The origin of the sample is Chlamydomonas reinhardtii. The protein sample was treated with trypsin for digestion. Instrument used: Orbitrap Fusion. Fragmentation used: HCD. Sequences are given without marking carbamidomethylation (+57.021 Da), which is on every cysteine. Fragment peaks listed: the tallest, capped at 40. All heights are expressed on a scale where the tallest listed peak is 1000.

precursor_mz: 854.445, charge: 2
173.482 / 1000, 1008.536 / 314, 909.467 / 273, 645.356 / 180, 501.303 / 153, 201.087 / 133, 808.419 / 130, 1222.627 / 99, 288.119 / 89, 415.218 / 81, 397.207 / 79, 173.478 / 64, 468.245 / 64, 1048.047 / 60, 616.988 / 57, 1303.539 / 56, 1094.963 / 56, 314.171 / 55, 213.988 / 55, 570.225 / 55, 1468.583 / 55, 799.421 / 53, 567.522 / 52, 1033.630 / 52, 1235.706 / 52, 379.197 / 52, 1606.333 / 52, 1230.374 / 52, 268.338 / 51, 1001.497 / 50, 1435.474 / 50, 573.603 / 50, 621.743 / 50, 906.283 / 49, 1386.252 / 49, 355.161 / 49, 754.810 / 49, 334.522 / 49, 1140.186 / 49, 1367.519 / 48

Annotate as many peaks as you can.
501.303 → y5
645.356 → y7 +GS
808.419 → y8 +Y
909.467 → y9 +T
1008.536 → y10 +V
1222.627 → y12 +DV
201.087 → b2 +EA
314.171 → b3 +L
415.218 → b4 +T
799.421 → b8
397.207 → b4-H2O
468.245 → b5-H2O
288.119 → TAD internal

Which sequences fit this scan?
#1 EALTADVVTYGSPSAVK, probability 99%